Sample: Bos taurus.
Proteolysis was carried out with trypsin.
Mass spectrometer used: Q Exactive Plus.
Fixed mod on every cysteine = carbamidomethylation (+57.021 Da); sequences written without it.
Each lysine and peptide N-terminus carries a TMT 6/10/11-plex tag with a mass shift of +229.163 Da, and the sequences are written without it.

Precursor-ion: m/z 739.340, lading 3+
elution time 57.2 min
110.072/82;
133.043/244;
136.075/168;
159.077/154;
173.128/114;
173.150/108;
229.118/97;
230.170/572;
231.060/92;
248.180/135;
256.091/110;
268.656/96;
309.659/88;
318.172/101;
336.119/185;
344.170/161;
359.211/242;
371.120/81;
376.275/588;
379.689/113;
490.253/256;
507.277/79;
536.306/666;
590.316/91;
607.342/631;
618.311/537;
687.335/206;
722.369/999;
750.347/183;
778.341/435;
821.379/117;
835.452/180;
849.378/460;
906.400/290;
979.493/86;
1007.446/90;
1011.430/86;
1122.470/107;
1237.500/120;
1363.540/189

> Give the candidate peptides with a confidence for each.
EMQCAGTDDGSIDACK 0.99

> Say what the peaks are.
722.369: y4, 536.306: y2, 607.342: y3, 376.275: y1, 230.170: intact tag, 618.311: b3, 849.378: b5, 778.341: b4, 906.400: b6, 490.253: b2, 133.043: imm. C(cam), 359.211: b1, 1363.540: b11-H2O, 750.347: a4, 835.452: y5, 159.077: int GT, 1237.500: b9, 821.379: a5, 1122.470: b8, 229.118: int ID, 268.656: y2²⁺, 231.060: int DD, 590.316: a3, 1007.446: b7

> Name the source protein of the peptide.
Complement factor I (CFI, A0A3Q1MIF4), residues 542 to 557.

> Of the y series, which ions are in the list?
y1, y2, y3, y4 and y5.